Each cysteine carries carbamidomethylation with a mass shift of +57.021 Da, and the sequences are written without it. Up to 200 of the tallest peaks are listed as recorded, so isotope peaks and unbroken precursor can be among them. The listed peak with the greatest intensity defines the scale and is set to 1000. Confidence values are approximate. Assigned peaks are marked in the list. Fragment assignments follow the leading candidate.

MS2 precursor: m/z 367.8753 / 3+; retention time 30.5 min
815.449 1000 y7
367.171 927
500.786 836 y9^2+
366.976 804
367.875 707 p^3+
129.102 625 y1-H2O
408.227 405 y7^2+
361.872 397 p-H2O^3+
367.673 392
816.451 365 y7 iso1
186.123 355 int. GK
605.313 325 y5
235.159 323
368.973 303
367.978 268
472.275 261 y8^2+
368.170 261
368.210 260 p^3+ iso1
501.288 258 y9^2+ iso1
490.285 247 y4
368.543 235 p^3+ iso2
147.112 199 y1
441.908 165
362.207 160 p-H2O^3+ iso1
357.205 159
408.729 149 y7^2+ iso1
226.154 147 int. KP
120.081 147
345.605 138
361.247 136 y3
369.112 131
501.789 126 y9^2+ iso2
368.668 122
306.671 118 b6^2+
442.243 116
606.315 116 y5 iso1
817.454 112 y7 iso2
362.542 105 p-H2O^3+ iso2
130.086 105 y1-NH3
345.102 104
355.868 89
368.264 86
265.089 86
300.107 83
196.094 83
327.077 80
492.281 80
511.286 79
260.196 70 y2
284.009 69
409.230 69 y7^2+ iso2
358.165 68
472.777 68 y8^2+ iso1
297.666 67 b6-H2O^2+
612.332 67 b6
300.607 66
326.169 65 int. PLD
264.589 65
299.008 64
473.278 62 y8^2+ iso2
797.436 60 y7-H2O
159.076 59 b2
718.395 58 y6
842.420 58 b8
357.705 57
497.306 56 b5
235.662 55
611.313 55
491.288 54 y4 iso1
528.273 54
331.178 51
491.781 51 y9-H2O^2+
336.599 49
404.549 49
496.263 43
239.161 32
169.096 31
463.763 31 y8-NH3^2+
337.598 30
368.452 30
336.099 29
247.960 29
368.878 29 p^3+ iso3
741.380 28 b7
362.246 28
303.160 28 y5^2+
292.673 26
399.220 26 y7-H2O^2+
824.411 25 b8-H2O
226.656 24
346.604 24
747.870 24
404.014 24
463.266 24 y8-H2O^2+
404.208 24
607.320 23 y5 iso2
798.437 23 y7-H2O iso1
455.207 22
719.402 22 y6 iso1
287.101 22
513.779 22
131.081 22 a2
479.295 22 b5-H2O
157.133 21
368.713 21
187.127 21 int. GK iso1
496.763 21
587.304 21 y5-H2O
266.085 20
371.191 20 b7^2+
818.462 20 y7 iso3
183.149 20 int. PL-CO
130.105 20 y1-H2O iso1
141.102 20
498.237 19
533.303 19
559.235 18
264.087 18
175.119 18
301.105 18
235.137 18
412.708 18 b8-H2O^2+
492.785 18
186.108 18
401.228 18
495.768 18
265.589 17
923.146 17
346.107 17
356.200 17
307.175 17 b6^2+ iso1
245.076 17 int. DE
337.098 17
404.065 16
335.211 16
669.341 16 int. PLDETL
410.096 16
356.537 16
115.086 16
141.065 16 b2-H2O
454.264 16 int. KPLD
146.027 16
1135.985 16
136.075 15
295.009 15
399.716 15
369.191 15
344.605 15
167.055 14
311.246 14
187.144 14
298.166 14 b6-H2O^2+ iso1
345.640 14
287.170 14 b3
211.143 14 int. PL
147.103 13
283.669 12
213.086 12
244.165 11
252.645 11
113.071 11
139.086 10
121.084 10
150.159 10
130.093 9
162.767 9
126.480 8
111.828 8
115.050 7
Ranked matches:
1) TGKPLDETLK, 99%
Precursor mass error: -3.3 ppm; Bond coverage: 9 of 9; From protein: Annexin A1 (ANXA1, P04083); Protein positions: 88-97; Protein's organism: Homo sapiens; Residues the ladder does not order: none

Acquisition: Biological source: Homo sapiens. These are HCD spectra.